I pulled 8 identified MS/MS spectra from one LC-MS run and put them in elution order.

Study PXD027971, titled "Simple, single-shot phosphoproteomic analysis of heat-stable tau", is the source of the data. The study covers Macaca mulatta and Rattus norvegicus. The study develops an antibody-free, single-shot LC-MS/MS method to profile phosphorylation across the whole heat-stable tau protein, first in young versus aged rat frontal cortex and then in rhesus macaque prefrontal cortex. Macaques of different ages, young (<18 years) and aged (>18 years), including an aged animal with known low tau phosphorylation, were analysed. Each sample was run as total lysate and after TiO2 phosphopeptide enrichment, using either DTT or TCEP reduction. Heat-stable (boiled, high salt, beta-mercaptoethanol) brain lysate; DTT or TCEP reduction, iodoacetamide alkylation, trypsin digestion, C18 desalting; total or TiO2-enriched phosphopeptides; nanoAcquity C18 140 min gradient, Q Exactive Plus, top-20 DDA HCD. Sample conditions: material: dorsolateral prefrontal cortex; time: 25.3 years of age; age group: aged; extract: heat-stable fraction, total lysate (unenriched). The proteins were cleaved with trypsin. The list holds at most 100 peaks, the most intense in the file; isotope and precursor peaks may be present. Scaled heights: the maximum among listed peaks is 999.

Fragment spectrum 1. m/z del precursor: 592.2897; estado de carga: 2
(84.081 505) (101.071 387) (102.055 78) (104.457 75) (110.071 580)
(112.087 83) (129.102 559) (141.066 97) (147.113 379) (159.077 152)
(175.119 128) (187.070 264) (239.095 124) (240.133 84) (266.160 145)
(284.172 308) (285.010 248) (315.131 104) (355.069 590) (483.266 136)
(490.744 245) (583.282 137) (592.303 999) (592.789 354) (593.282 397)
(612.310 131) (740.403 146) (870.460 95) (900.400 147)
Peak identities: imm(K-NH3) 84.081, imm(Q) 101.071, imm(E) 102.055, imm(H) 110.071, y1-H2O 129.102, y1 147.113, a2 159.077, b2 187.070, y2-H2O 266.160, y2 284.172, b3 315.131, y4 483.266, y8-NH3²⁺ 490.744, precursor-H2O²⁺ 583.282, y5 612.310, y6 740.403, b8 900.400
Proposed sequence: GEQEKEAQHK
Certainty: near certain
Matched intensity: 57% | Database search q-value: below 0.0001

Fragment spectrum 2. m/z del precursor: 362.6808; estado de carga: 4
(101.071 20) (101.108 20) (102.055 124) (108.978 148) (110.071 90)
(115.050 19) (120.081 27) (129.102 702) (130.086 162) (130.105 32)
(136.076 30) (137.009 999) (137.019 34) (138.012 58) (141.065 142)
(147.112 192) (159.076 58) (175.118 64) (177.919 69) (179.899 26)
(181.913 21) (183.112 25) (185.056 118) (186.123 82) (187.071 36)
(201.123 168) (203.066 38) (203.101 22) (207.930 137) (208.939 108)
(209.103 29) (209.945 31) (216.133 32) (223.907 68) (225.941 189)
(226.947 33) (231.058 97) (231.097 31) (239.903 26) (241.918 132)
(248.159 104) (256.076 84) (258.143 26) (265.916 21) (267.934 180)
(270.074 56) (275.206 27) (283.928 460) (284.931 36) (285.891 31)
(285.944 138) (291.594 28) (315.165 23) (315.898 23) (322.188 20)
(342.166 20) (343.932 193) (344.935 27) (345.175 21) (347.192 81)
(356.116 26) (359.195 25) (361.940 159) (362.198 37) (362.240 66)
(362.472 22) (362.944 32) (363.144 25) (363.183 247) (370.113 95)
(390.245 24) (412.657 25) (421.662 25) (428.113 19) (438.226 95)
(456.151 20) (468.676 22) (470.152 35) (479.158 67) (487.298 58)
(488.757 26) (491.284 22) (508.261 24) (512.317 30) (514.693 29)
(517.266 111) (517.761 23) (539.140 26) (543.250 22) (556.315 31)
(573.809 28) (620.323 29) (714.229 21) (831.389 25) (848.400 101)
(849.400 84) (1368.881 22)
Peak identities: imm(K) 101.108, imm(E) 102.055, y1-H2O 129.102, y1-NH3 130.086, y1-H2O 13C 130.105, y1 147.112, a2 159.076, b2 187.071, y2 275.206, y10³⁺ 345.175, y9²⁺ 488.757, y4 491.284, y10-H2O²⁺ 508.261, y10²⁺ 517.266, y11²⁺ 573.809, y5 620.323, y8-NH3 831.389, y8 848.400, y8 13C 849.400
Proposed sequence: ADDLGKGGNEESKK
Certainty: very likely
Matched intensity: 23% | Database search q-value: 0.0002

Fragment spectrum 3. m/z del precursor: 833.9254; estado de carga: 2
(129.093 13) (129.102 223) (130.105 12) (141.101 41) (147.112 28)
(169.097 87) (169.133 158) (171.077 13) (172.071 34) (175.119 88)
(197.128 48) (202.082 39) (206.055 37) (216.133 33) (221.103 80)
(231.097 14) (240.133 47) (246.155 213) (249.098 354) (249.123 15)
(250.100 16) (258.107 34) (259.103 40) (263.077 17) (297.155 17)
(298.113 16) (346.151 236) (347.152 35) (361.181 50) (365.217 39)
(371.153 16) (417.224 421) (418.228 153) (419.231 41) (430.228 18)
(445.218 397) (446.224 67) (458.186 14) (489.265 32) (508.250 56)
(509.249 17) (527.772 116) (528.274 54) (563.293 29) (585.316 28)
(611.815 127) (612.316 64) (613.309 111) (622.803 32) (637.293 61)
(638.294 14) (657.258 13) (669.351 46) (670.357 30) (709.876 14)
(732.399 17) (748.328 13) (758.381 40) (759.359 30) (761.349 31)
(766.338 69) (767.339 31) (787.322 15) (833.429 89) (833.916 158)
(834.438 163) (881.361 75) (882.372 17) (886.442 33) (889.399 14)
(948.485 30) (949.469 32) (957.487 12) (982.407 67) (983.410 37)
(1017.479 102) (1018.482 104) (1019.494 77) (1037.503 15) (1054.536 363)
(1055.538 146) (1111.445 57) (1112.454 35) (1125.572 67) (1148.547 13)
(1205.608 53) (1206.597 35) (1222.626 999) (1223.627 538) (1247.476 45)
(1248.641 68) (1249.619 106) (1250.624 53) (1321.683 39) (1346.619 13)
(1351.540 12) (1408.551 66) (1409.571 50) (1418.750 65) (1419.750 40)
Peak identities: internal PA-CO 141.101, internal PA 169.097, internal PV-CO 169.133, y1 175.119, internal PV 197.128, a2 221.103, internal APA 240.133, b2 249.098, b2 13C 250.100, internal PAQ 297.155, b3 346.151, b3 13C 347.152, internal PVPA 365.217, a4 417.224, b4 445.218, b4 13C 446.224, y9²⁺ 527.772, y9²⁺ 13C 528.274, y10²⁺ 563.293, a6 585.316, y11²⁺ 611.815, y11²⁺ 13C 612.316, b6 613.309, y13²⁺ 709.876, y6 758.381, y7 886.442, y8 957.487, y9-NH3 1037.503, y9 1054.536, y9 13C 1055.538, y10 1125.572, y11-NH3 1205.608, y11 1222.626, y11 13C 1223.627, y12 1321.683, y13 1418.750, y13 13C 1419.750
Proposed sequence: [-17.0265]-QHPVPAPAQNQNQVR
Certainty: near certain
Matched intensity: 62% | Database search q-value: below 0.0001
Probably co-isolated: KTEAPAAPAAQETKSDGAPASDSKPGSSEAAPSSK [z=4] - y1 147.112, y4 418.228, b4 430.228, y5 489.265, b7 669.351, y11 1017.479

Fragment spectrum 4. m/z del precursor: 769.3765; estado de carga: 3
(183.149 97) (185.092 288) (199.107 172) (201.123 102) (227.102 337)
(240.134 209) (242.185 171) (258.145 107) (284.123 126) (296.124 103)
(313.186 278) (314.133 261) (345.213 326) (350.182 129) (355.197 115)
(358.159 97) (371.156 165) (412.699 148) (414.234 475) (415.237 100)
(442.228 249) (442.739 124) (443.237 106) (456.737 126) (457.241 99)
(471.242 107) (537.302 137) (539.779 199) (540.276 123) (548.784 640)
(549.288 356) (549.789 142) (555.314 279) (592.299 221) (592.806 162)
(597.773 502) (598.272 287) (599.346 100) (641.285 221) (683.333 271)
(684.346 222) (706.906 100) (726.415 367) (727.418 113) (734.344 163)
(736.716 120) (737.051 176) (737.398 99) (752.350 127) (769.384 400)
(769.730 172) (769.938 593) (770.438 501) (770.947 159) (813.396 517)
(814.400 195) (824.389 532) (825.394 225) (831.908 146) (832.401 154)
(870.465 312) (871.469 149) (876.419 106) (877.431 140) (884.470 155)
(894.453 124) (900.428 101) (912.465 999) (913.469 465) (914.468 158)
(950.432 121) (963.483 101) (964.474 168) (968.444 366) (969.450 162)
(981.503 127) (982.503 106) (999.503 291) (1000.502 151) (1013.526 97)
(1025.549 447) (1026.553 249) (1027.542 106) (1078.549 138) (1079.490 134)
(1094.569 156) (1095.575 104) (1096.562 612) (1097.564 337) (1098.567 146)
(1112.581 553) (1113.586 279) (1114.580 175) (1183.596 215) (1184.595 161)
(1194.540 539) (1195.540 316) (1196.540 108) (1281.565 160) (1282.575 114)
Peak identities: b2 185.092, internal PT 199.107, internal LS 201.123, internal PE 227.102, internal EK-H2O 240.134, internal KI 242.185, internal EK 258.145, internal PEG 284.123, b3-H2O 296.124, internal PSK 313.186, b3 314.133, y3 345.213, internal PEK 355.197, internal EEV 358.159, internal SPEG 371.156, y7²⁺ 412.699, y4-H3PO4 414.234, y4-H3PO4 13C 415.237, b4 442.228, b8²⁺ 456.737, b8²⁺ 13C 457.241, internal IEEV 471.242, b5-H2O 537.302, y11-H3PO4²⁺ 548.784, y11-H3PO4²⁺ 13C 549.288, y11-H3PO4²⁺ 13C2 549.789, b5 555.314, y12-H3PO4²⁺ 592.299, y11²⁺ 597.773, y11²⁺ 13C 598.272, y12²⁺ 641.285, y7-H3PO4 726.415, y7-H3PO4 13C 727.418, precursor-H3PO4³⁺ 736.716, precursor-H3PO4³⁺ 13C 737.051, b7 813.396, b7 13C 814.400, y7 824.389, y7 13C 825.394, y9-H3PO4 870.465, y9-H3PO4 13C 871.469, a8 884.470, b8-H2O 894.453, b8 912.465, b8 13C 913.469, b8 13C2 914.468, y9-H2O 950.432, y9 968.444, y9 13C 969.450, y10-H3PO4 999.503, y10-H3PO4 13C 1000.502, b9 1025.549, b9 13C 1026.553, b10-H2O 1094.569, b10-H2O 13C 1095.575, y11-H3PO4 1096.562, y11-H3PO4 13C 1097.564, y11-H3PO4 13C2 1098.567, b10 1112.581, b10 13C 1113.586, b10 13C2 1114.580, y12-H3PO4 1183.596, y12-H3PO4 13C 1184.595, y11 1194.540, y11 13C 1195.540, y11 13C2 1196.540, y12 1281.565, y12 13C 1282.575
Proposed sequence: SPEKIEEVLSPEGSPSKS[+79.9663]PTK
Certainty: very likely
Matched intensity: 76%

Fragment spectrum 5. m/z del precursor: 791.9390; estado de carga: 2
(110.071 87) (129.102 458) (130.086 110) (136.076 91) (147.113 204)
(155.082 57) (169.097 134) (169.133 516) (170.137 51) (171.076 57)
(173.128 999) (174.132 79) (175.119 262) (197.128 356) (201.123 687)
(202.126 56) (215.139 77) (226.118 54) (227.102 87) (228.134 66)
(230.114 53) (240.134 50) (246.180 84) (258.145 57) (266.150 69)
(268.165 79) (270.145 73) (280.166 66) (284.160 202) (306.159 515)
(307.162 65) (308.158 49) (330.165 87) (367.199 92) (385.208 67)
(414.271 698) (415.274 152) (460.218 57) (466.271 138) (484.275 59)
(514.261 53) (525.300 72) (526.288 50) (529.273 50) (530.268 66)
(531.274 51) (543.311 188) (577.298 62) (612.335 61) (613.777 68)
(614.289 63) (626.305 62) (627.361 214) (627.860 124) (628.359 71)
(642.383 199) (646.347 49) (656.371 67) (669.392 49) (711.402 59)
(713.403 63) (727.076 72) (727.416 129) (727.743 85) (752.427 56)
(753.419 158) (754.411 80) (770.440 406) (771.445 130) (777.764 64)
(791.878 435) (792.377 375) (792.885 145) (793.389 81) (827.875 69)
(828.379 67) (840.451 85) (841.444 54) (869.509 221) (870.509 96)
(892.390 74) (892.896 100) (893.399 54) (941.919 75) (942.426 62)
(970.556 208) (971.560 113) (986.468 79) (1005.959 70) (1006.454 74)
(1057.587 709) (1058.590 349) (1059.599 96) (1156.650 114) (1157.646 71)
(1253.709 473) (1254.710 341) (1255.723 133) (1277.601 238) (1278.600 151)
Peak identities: y1-H2O 129.102, y1-NH3 130.086, y1 147.113, internal PA 169.097, internal PV-CO 169.133, internal PV-CO 13C 170.137, a2 173.128, a2 13C 174.132, internal PV 197.128, b2 201.123, b2 13C 202.126, internal EP 227.102, internal VQ 228.134, y2 246.180, internal PVS-H2O 266.150, internal PAV 268.165, internal PVS 284.160, b3 330.165, internal PVST 385.208, y4 414.271, y4 13C 415.274, internal PVSTV 484.275, y5-H2O 525.300, b5 526.288, y5 543.311, internal PVSTVQ 612.335, y12²⁺ 627.361, y12²⁺ 13C 627.860, y12²⁺ 13C2 628.359, y6 642.383, y7-H2O 752.427, y7-NH3 753.419, y7 770.440, y7 13C 771.445, y8 869.509, y8 13C 870.509, y9 970.556, y9 13C 971.560, y10 1057.587, y10 13C 1058.590, y10 13C2 1059.599, y11 1156.650, y11 13C 1157.646, y12 1253.709, y12 13C 1254.710, y12 13C2 1255.723
Proposed sequence: SLEPVSTVQVEPAVK
Certainty: near certain
Matched intensity: 65% | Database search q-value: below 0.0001

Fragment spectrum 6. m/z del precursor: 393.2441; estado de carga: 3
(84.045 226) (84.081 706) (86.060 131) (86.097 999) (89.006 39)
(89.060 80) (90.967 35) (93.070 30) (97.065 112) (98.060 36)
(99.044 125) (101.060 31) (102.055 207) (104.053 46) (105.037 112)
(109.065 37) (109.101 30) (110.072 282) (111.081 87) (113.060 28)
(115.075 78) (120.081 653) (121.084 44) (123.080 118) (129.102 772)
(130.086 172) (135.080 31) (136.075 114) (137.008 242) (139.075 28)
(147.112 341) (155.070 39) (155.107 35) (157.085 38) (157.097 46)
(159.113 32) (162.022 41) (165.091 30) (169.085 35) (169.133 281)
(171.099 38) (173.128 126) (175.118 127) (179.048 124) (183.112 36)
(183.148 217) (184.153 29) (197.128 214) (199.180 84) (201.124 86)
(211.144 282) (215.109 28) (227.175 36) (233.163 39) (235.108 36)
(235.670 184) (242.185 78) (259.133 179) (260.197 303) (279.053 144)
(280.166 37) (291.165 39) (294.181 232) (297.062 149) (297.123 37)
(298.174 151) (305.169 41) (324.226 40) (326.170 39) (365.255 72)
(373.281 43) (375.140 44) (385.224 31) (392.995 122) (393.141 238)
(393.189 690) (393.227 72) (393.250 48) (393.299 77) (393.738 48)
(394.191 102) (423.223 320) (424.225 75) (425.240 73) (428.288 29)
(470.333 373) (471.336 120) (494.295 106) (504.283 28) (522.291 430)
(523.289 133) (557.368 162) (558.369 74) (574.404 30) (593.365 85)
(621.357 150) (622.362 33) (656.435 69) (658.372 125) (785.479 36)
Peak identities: imm(E-H2O) 84.045, imm(K-NH3) 84.081, imm(L/I) 86.097, imm(E) 102.055, y1-H2O 129.102, y1-NH3 130.086, y1 147.112, a2 169.133, b2 197.128, y4²⁺ 235.670, y2-H2O 242.185, y2 260.197, internal SPL-H2O 280.166, b3 294.181, internal SPL 298.174, internal PLI 324.226, internal PVE 326.170, y3 373.281, internal PPVE 423.223, internal PPVE 13C 424.225, internal PVEV 425.240, y4 470.333, y4 13C 471.336, a5 494.295, b5-H2O 504.283, b5 522.291, b5 13C 523.289, y5 557.368, y5 13C 558.369, a6 593.365, b6 621.357, b6 13C 622.362, y6 656.435, y7 785.479
Proposed sequence: VPPVEVSPLIK
Certainty: near certain
Matched intensity: 53% | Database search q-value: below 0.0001

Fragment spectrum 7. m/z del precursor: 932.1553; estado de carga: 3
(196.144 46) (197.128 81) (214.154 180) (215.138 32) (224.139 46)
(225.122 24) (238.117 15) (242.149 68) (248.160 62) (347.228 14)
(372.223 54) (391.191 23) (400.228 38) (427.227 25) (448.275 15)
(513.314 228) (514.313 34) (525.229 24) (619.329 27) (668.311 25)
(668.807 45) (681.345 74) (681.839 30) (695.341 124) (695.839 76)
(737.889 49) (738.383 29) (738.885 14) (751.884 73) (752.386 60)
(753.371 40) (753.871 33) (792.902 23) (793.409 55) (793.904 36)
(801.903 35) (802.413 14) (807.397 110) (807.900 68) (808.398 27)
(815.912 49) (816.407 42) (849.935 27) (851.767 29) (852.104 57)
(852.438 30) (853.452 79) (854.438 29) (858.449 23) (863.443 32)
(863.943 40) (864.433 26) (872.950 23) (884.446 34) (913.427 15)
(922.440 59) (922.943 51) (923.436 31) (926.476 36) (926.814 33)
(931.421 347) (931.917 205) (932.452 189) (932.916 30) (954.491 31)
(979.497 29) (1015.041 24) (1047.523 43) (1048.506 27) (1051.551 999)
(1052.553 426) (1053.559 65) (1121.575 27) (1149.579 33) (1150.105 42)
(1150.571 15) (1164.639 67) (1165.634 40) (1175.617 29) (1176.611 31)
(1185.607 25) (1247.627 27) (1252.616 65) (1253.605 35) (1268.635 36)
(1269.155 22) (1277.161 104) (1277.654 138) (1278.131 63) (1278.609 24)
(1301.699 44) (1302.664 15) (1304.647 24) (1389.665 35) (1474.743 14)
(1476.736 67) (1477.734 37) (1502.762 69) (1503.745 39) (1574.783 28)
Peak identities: a2 214.154, b2-H2O 224.139, b2-NH3 225.122, b2 242.149, y3 400.228, y7²⁺ 427.227, y4 513.314, y4 13C 514.313, internal PSAGPD 525.229, b14-NH3²⁺ 681.345, b16-NH3²⁺ 807.397, b16-NH3²⁺ 13C 807.900, b16-NH3²⁺ 13C2 808.398, b16²⁺ 815.912, b16²⁺ 13C 816.407, y24³⁺ 851.767, y24³⁺ 13C 852.104, y24³⁺ 13C2 852.438, y7 853.452, b17-H2O²⁺ 863.443, b17-NH3²⁺ 863.943, precursor-NH3³⁺ 926.476, precursor-NH3³⁺ 13C 926.814, y8 954.491, y18²⁺ 1015.041, y9 1051.551, y9 13C 1052.553, y9 13C2 1053.559, b11 1121.575, y21²⁺ 1149.579, y10 1164.639, y10 13C 1165.634, y22-NH3²⁺ 1176.611, y24-NH3²⁺ 1268.635, y24²⁺ 1277.161, y24²⁺ 13C 1277.654, y11 1301.699, b15-NH3 1476.736, b15-NH3 13C 1477.734, y14 1574.783
Proposed sequence: QLPSAGPDKNLVTGDHIPTPQDLPQR
Certainty: near certain
Matched intensity: 56% | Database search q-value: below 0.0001

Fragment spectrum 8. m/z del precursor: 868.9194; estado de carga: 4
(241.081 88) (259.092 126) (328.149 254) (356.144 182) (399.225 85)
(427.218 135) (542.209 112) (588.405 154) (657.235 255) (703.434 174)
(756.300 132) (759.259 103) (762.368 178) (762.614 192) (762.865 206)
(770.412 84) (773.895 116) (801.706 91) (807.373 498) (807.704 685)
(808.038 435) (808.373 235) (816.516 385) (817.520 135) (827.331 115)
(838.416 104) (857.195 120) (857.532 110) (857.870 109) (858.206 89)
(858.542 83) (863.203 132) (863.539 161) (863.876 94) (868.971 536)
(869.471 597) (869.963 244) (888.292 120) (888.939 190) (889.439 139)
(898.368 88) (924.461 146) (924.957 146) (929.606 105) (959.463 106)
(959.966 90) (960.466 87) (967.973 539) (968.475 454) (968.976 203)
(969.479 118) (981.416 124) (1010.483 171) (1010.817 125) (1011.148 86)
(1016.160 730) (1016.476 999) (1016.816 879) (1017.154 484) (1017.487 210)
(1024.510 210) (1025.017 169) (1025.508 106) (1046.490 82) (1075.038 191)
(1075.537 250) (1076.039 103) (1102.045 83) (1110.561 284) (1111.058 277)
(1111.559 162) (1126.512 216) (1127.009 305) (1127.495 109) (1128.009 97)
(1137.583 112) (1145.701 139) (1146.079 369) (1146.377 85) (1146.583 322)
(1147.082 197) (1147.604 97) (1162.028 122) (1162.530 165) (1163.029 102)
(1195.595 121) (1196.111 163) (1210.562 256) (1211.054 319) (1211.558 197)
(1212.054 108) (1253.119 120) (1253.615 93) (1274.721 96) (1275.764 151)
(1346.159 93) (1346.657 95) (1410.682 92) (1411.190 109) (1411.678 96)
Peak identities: b3 328.149, internal PEE 356.144, a4 399.225, b4 427.218, internal PEEGE 542.209, internal PEEGED 657.235, y12²⁺ 773.895, y13²⁺ 838.416, y14²⁺ 888.939, y14²⁺ 13C 889.439, y15²⁺ 924.461, y15²⁺ 13C 924.957, y16-NH3²⁺ 959.463, y16-NH3²⁺ 13C 959.966, y16-NH3²⁺ 13C2 960.466, y16²⁺ 967.973, y16²⁺ 13C 968.475, y16²⁺ 13C2 968.976, y16²⁺ 13C3 969.479, y27³⁺ 1016.160, y17²⁺ 1024.510, y17²⁺ 13C 1025.017, y18²⁺ 1075.038, y18²⁺ 13C 1075.537, y18²⁺ 13C2 1076.039, y19-NH3²⁺ 1102.045, y19²⁺ 1110.561, y19²⁺ 13C 1111.058, y19²⁺ 13C2 1111.559, y20-NH3²⁺ 1137.583, y20²⁺ 1146.079, y20²⁺ 13C 1146.583, y20²⁺ 13C2 1147.082, y21²⁺ 1195.595, y22²⁺ 1253.119, y22²⁺ 13C 1253.615, y24²⁺ 1346.159, y24²⁺ 13C 1346.657, y25²⁺ 1410.682, y25²⁺ 13C 1411.190
Proposed sequence: TEPVPEEGEDVAATISATETLSEEEREELRR
Certainty: near certain
Matched intensity: 38% | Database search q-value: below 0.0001